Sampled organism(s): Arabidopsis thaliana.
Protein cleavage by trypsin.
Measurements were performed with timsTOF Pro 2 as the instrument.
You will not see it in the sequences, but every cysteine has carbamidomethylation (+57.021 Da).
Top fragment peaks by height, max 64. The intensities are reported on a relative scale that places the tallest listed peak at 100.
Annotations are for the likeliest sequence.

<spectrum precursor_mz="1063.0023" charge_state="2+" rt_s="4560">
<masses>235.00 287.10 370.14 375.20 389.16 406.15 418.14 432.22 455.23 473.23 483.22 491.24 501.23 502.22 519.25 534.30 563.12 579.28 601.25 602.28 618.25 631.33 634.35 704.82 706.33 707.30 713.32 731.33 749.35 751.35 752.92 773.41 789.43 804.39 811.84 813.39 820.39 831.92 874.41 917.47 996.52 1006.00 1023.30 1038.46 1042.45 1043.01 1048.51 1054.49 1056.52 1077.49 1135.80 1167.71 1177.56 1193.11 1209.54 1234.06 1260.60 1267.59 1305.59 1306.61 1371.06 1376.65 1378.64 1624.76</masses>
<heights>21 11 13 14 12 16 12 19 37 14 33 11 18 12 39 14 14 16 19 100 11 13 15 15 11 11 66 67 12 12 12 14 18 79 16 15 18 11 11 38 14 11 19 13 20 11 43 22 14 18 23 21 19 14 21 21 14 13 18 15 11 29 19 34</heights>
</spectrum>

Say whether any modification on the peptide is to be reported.
None to report.

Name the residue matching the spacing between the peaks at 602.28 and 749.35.
Observed 147.07, residue mass 147.07, matched to phenylalanine (F).

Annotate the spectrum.
- b(6)+, 602.28
- y(8)+, 804.39
- b(7)-H2O+, 731.33
- y(10)+, 1048.51
- y(5)+, 519.25
- y(9)+, 917.47
- y(15)+, 1624.76
- b(5)-H2O+, 483.22
- y(13)+, 1376.65
- precursor-NH3++, 1054.49
- y(11)+, 1177.56
- y(4)+, 432.22
- b(13)+, 1378.64
- b(10)+, 1077.49
- y(12)+, 1305.59
- b(8)+, 820.39
- b(5)+, 501.23
- y(3)+, 375.20
- b(4)-H2O+, 370.14
- y(5)-NH3+, 502.22
- b(7)+, 749.35
- b(3)+, 287.10

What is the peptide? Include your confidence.
NDGTITFAQEMLGDLSGEAR, probability 0.99

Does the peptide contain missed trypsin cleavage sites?
None were missed.